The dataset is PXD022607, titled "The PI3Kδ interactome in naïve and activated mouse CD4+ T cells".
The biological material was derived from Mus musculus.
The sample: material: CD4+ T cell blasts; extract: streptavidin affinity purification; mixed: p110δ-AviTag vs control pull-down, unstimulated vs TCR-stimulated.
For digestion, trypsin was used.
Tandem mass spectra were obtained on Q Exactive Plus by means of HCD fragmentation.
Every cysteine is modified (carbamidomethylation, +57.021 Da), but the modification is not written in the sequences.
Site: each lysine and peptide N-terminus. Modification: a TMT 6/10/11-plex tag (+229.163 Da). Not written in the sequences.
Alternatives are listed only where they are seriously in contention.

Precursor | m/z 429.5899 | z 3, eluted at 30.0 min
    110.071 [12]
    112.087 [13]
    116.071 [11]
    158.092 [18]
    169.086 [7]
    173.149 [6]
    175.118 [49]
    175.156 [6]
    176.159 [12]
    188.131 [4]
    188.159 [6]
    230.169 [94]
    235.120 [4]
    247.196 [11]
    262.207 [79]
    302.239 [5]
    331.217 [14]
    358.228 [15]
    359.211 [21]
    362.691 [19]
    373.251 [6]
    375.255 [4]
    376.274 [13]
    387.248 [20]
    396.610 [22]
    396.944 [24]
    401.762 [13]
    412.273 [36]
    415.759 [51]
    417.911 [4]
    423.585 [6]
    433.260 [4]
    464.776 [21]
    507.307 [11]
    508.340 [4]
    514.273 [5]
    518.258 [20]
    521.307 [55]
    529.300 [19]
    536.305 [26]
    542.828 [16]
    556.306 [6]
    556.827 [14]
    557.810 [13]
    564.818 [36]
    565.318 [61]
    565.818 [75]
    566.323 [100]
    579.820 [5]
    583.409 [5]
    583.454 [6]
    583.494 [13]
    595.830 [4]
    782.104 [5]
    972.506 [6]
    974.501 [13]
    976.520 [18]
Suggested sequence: EGKGPNAR
How sure: 90%
Runners-up: none found
Molecular formula: C49[13C]8H97N15[15N]2O16; Monoisotopic mass: 1285.7508 Da; Explained intensity: 33%; Backbone bonds with an ion: 5 of 7; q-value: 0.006; Taxon: Mus musculus; Precursor neutral mass: 1285.748 Da
Labelled peaks: 230.169: cleaved tag, 521.307: b6(2+), 415.759: b4(2+), 175.118: y1, 464.776: y7(2+), 359.211: b1, 387.248: b3(2+), 158.092: y1-NH3, 331.217: a1, 556.827: b7(2+), 112.087: imm(R-NH3), 423.585: precursor-H2O(3+), 514.273: y5